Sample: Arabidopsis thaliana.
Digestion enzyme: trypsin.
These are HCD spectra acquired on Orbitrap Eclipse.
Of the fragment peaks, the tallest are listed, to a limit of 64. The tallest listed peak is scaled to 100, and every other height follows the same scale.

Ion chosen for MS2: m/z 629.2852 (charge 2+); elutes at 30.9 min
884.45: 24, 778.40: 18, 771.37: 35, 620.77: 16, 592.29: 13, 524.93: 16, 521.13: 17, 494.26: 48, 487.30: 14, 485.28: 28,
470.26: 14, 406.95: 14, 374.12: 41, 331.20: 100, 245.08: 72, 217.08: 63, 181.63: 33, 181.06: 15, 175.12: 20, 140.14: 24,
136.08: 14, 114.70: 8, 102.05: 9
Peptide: DEEINYYPSK
Chance of being right: 99%
Not ruled out: none close
Molecular formula: C56H80N12O21 | Monoisotopic mass: 1256.5561 Da | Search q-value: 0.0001 | Precursor neutral mass: 1256.556 Da | Residues whose order the peaks leave open: D1-E2, N5-Y6, P8-K10
Peak assignments:
immonium E: 102.05
immonium Y: 136.08
a2: 217.08
b2: 245.08
y3: 331.20
b3: 374.12
y4: 494.26
precursor-NH3++: 620.77
y6: 771.37
y7: 884.45